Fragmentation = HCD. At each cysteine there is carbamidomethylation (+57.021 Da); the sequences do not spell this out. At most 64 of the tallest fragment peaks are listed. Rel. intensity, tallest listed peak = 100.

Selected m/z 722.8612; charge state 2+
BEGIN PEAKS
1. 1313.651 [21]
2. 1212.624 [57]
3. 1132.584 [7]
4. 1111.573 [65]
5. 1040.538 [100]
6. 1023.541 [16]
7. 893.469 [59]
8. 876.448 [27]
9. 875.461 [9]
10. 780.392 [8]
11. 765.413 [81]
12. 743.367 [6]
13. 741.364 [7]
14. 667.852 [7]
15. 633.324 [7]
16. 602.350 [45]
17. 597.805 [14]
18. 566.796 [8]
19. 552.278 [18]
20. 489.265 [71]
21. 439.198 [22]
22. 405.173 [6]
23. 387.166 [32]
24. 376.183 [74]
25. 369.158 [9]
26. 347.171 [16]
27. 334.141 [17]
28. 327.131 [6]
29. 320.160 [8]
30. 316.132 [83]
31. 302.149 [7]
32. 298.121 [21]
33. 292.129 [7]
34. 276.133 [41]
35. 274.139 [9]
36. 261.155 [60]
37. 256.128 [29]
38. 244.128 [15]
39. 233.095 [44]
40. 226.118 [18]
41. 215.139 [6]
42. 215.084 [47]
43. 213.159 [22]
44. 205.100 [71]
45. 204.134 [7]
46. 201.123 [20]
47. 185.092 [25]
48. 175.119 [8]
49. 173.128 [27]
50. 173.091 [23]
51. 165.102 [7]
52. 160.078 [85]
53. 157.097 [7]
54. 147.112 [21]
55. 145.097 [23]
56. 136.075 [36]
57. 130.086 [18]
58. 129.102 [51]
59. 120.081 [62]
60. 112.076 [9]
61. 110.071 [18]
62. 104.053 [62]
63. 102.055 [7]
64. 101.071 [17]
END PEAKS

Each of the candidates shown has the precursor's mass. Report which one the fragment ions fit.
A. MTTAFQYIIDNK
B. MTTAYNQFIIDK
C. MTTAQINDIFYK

A - MTTAFQYIIDNK. b and y ions matched in the spectrum: 12 for A, 8 for B and 8 for C.

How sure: very strong
Identified fragments:
101.07	Q immonium
104.05	M immonium
120.08	F immonium
129.10	y(1)-H2O
130.09	y(1)-NH3
136.08	Y immonium
145.10	int. TA-CO
147.11	y(1)
173.09	int. TA
205.10	a(2)
215.08	b(2)-H2O
233.10	b(2)
244.13	y(2)-NH3
256.13	int. TTA-H2O
261.16	y(2)
274.14	int. TTA
276.13	int. FQ
292.13	int. QY
302.15	int. TAF-H2O
316.13	b(3)-H2O
320.16	int. TAF
334.14	b(3)
347.17	int. AFQ
376.18	y(3)
387.17	b(4)-H2O
439.20	int. FQY
489.27	y(4)
552.28	int. FQYI
597.81	y(10)-H2O²⁺
602.35	y(5)
765.41	y(6)
875.46	y(7)-H2O
876.45	y(7)-NH3
893.47	y(7)
1040.54	y(8)
1111.57	y(9)
1212.62	y(10)